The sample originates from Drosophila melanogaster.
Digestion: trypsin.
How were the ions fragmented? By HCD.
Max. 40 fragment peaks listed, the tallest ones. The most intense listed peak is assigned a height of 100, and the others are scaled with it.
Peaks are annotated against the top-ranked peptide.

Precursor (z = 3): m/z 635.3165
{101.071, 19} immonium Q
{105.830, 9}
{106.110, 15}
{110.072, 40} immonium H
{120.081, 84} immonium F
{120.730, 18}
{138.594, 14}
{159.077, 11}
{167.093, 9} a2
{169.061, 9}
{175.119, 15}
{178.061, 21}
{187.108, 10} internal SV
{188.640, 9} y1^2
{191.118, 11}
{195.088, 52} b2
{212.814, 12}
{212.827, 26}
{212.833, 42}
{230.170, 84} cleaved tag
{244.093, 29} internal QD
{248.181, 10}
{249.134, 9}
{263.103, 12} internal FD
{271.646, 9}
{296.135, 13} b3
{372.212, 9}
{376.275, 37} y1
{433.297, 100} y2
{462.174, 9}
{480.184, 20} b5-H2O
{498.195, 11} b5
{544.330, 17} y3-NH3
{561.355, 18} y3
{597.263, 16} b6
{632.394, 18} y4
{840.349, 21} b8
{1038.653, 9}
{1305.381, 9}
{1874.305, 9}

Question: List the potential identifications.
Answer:
* GHTDSVQDVAFDAQGK(tmt) - 99%

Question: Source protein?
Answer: Lissencephaly-1 homolog (Lis-1, Q7KNS3), residues 148 to 163.

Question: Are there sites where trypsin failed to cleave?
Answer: No site was missed.

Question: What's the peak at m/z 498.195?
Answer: That peak, m/z 498.195, is b5: the first 5 residues (GHTDS), charge 1+.